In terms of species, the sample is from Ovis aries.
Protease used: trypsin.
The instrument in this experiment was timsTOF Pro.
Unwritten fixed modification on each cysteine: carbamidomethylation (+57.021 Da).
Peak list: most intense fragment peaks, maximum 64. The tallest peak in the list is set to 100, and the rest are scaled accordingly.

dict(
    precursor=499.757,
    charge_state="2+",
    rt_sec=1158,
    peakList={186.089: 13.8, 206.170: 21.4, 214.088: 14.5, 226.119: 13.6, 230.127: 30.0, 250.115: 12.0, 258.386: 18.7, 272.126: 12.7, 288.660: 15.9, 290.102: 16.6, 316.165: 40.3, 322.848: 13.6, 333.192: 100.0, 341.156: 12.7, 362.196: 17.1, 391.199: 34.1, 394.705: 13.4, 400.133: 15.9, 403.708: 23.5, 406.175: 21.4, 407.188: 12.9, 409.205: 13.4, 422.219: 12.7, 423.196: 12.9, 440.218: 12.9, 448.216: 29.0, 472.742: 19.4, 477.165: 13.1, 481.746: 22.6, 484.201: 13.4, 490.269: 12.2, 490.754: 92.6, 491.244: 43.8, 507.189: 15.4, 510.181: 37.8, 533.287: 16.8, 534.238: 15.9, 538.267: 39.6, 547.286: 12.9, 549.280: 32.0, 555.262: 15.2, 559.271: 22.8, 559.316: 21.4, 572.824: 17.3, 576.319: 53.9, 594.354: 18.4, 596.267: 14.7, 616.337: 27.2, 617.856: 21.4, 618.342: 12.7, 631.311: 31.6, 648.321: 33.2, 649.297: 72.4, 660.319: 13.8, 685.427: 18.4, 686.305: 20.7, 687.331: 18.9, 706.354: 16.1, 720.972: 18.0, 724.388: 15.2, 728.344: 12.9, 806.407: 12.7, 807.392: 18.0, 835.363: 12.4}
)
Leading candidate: QFFKDWK
Estimated probability: 90%
Modified residues: none; Bonds covered: 4 of 6; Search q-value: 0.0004; Precursor neutral mass: 997.499 Da; Stretches of unproven order: Q1-F2, W6-K7
Assigned peaks: 333.192: y2; 490.754: prec-H2O 2+; 649.297: b5-NH3; 576.319: y4; 491.244: prec-NH3 2+; 316.165: y2-NH3; 538.267: internal-FFKD; 391.199: internal-FKD; 648.321: b5-H2O; 448.216: y3; 406.175: b3-NH3; 362.196: y5 2+; 533.287: b4-H2O; 706.354: y5-NH3; 288.660: y4 2+; 423.196: b3; 835.363: b6-NH3